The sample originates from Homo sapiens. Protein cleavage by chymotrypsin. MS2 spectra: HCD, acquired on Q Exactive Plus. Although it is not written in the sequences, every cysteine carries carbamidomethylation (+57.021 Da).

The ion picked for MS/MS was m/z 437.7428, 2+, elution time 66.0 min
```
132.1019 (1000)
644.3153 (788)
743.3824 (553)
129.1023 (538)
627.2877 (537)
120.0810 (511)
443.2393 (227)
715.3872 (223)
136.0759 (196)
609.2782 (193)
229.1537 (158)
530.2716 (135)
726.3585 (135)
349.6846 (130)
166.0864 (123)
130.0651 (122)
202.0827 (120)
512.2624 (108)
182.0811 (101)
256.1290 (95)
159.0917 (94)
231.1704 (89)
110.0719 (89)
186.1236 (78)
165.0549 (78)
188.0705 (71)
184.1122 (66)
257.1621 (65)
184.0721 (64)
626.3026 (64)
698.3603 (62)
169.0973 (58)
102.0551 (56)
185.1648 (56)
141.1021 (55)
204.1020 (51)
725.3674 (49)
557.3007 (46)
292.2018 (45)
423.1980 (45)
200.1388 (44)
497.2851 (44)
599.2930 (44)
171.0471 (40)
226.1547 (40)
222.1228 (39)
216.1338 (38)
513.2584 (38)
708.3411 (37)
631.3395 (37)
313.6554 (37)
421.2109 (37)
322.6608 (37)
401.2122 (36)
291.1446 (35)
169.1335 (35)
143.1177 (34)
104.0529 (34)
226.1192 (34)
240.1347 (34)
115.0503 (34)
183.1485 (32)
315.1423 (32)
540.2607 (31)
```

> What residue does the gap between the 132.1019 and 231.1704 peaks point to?
The step is 99.0685; valine (V) has residue mass 99.0684 and matches it.

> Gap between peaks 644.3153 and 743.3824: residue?
The spacing of 99.0671 matches valine (V), whose residue mass is 99.0684.

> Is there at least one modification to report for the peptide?
No modifications to list.

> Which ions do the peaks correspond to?
* 132.10 = y1
* 231.17 = y2
* 186.12 = b2
* 257.16 = b3
* 443.24 = b4
* 222.12 = b4(2+)
* 530.27 = b5
* 644.32 = b6
* 322.66 = b6(2+)
* 743.38 = b7
* 169.10 = b2-NH3
* 240.13 = b3-NH3
* 512.26 = b5-H2O
* 626.30 = b6-H2O
* 627.29 = b6-NH3
* 313.66 = b6-H2O(2+)
* 725.37 = b7-H2O
* 726.36 = b7-NH3
* 715.39 = a7
* 184.07 = int SN-H2O
* 202.08 = int SN
* 315.14 = int GAW
* 159.09 = imm W

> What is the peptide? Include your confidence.
* KGAWSNVL (firm, 99%)

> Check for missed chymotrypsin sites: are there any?
It contains 1, located after W4.